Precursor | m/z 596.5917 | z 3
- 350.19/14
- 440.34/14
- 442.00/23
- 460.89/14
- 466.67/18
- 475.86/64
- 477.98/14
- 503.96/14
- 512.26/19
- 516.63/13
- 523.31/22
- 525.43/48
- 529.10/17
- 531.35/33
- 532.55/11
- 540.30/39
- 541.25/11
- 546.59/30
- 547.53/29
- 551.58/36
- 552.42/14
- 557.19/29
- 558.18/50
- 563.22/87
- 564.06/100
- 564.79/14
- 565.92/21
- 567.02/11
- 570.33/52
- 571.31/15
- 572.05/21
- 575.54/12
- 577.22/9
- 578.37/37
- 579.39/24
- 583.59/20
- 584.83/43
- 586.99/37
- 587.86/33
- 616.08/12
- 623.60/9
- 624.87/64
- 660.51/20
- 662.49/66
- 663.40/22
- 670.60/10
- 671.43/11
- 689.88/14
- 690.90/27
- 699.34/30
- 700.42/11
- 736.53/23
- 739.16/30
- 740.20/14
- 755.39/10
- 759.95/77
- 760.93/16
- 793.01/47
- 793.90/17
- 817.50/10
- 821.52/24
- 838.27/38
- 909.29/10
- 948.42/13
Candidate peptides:
- QNLLAPQNAVS[Phospho]S[Phospho]EEK	98%
Modifications: phosphorylation on S11 and phosphorylation on S12
Elemental formula: C68H116N20O32P2
Monoisotopic mass: 1786.7540 Da
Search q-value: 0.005
Protein: Osteopontin (Spp1, P10923)
Peak annotations:
* 440.34 = b8 2+
* 475.86 = b9 2+
* 512.26 = y8 2+ or a5
* 523.31 = b5-NH3
* 525.43 = b10 2+
* 540.30 = b5
* 541.25 = b5 M+1
* 564.06 = prec-H3PO4 3+
* 572.05 = y4
* 624.87 = y10 2+
* 660.51 = y11 2+
* 739.16 = y5
* 821.52 = b14 2+ or y14-H2O 2+
* 838.27 = y6
* 909.29 = y7

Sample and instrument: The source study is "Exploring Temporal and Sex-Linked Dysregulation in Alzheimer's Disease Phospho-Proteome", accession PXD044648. Sample from Mus musculus. The sample: material: hippocampus; time: 9 months of age; extract: TiO2-enriched phosphopeptides. Protease for the digest: trypsin. MS/MS on LTQ Orbitrap Elite, fragmentation by CID. The fragment scans are low resolution (about ±0.5 m/z).